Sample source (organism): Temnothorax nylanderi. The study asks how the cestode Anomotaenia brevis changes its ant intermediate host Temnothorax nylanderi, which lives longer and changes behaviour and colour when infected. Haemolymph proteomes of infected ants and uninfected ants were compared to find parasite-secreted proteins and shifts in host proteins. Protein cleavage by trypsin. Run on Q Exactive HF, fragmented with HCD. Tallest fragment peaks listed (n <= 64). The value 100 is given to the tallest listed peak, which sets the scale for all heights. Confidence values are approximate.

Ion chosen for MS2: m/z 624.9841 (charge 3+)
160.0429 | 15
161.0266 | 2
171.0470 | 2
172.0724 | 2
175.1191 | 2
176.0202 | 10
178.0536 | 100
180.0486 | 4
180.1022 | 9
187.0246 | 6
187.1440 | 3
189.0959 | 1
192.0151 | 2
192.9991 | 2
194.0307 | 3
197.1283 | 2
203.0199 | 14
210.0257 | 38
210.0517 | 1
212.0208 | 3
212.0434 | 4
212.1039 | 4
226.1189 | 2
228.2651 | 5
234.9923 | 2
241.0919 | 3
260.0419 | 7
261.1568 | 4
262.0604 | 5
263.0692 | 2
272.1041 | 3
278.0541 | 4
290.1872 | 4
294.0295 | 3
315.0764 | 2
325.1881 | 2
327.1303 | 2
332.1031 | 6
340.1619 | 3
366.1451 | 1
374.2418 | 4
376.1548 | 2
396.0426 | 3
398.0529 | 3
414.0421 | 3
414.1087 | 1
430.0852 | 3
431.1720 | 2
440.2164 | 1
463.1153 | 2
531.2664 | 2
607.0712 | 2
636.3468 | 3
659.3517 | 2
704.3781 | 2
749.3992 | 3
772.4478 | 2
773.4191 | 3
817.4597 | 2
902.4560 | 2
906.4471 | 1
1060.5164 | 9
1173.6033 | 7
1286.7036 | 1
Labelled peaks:
- 175.1191: y1+
- 636.3468: y5+
- 773.4191: y6+
- 902.4560: y7+
- 1060.5164: y9+
- 1173.6033: y10+
- 1286.7036: y11+
- 749.3992: y13++
- 376.1548: b3+
- 197.1283: b2-CH4SO+
Call: IM(ox)DPNIIGTEHYNIAR
Confidence: 0.90
Could also be: none found
PTMs: oxidation on M2 | Chemical formula: C81H129N23O26S | Monoisotopic mass: 1871.9200 Da | Precursor error: +5.6 ppm | Matched intensity: 9% | Cleavages seen: 8 of 15 | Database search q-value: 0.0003